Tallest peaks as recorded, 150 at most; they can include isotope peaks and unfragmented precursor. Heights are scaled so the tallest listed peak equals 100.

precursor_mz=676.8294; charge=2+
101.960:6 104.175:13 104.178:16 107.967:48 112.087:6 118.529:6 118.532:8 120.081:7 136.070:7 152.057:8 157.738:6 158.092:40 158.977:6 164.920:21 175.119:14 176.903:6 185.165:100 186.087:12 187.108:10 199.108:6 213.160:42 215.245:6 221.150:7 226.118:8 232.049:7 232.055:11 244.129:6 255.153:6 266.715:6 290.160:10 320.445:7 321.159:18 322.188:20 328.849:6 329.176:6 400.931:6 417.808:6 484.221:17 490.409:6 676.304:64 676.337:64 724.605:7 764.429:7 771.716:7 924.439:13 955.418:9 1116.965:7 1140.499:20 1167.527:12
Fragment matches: y(2) +C(+71.04)K (321.159), y(3) +Y (484.221), y(8) (955.418), y(10) +NA (1140.499), b(2) +LV (213.160), a(2) (185.165)
ID: LVNADGEAVYC(+71.04)K
Probability correct: 0.35
Close rivals: none in contention

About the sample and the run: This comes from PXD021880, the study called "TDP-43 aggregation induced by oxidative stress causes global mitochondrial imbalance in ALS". Sample from Mus musculus. The peptides come from proteins digested with trypsin. Acquisition was done on Q Exactive HF. These are deconvoluted peaks, so an ion of higher charge, the precursor included, can appear at its 1+ m/z.